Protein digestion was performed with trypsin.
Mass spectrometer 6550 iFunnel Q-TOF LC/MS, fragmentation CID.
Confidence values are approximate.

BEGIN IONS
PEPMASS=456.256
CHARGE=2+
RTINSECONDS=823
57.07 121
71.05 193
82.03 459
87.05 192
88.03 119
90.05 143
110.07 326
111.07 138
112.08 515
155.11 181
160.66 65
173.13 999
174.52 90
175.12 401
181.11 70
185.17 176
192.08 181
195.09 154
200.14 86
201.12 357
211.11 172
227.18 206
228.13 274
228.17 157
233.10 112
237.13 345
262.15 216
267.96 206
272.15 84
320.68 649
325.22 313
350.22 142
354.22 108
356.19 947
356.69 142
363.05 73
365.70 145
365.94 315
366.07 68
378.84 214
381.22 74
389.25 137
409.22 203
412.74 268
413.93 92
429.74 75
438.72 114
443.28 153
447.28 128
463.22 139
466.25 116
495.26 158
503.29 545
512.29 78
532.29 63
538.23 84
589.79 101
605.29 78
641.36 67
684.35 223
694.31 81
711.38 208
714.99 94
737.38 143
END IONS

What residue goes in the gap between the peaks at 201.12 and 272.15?
Observed difference: 71.03. Matching residue: alanine (A). Residue mass: 71.04.

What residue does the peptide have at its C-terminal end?
Arginine, i.e. R.

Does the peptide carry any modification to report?
None to report.

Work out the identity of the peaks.
110.07 (imm(H)) | 112.08 (imm(R-NH3)) | 173.13 (a2+) | 175.12 (y1+) | 201.12 (b2+) | 272.15 (b3+) | 320.68 (y6++) | 356.19 (y7++) | 389.25 (y3+) | 412.74 (y8++) | 503.29 (y5+) | 711.38 (y7+) | 737.38 (b8+)

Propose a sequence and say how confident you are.
SLAHGGLTR
Confidence in the match: 98%

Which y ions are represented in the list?
y1, y3, y5, y6, y7 and y8.

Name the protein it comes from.
40S ribosomal protein S12 (L484_003301, W9RC98, Morus notabilis), residues 14 to 22.